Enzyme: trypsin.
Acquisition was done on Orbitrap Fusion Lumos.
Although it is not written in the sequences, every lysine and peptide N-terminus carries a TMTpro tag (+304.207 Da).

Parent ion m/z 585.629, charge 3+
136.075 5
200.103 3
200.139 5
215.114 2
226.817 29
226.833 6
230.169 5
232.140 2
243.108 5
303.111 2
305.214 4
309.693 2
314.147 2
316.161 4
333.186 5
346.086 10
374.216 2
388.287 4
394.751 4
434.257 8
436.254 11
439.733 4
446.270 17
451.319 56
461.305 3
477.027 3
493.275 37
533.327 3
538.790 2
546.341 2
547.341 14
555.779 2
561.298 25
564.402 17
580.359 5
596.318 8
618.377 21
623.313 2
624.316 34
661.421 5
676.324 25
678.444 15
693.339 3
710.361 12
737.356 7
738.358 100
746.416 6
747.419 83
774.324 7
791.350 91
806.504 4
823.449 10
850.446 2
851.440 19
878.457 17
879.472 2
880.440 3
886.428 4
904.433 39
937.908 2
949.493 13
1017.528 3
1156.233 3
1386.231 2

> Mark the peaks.
y2: 232.140
y3: 333.186
y4: 446.270
y5: 561.298
y6: 676.324
y7: 791.350
y8: 904.433
b1: 436.254
b2: 493.275
b3: 624.316
b4: 738.358
b5: 851.440
y2-NH3: 215.114
y3-NH3: 316.161
y7-NH3: 774.324
y8-H2O: 886.428
a3: 596.318
a4: 710.361
a5: 823.449
internal GMN: 303.111
internal N[+0.9840]DD: 346.086
tag ion: 305.214

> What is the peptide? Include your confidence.
MGMNIIN[+0.9840]DDITGR - 99%

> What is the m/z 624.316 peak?
The peak at m/z 624.316 is the ion b3, which here means the first 3 residues (MGM), charge 1+.